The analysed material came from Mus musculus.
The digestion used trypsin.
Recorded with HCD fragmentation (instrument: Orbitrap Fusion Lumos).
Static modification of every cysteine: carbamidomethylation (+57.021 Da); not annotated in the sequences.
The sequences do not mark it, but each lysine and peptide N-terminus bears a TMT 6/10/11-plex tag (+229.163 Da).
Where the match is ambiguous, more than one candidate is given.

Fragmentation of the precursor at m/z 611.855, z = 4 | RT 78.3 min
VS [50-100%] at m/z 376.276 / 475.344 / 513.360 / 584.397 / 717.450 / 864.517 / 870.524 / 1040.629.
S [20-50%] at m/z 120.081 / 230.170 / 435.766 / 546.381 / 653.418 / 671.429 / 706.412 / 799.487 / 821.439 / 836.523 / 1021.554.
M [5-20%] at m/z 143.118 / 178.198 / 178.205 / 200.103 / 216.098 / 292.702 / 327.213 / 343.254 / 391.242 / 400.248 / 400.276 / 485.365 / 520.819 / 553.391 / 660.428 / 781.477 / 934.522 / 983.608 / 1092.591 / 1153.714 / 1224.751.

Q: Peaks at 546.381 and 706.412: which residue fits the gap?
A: The separation is 160.031, consistent with cysteine (C) with carbamidomethylation at residue mass 160.031.

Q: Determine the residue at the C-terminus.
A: The residue is lysine (K).

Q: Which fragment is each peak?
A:
376.28: y1
475.34: y2
870.52: b7
513.36: b3
584.40: b4
1040.63: b9
799.49: b6
546.38: y3
706.41: y4
821.44: y5
230.17: whole tag
653.42: b5-H2O
671.43: b5
1021.55: y7
200.10: int QA
983.61: b8
400.28: b2
1092.59: y8
1153.71: b10
934.52: y6
343.25: b1
1224.75: b11
781.48: b6-H2O
485.37: a3
216.10: int SQ

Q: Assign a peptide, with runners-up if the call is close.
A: IGIASQALGIAQASLDCAVK
Certainty: confident, 99%

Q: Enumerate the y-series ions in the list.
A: y1, y2, y3, y4, y5, y6, y7 and y8.

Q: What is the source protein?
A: Short-chain specific acyl-CoA dehydrogenase, mitochondrial (Acads, Q07417), residues 273 to 292.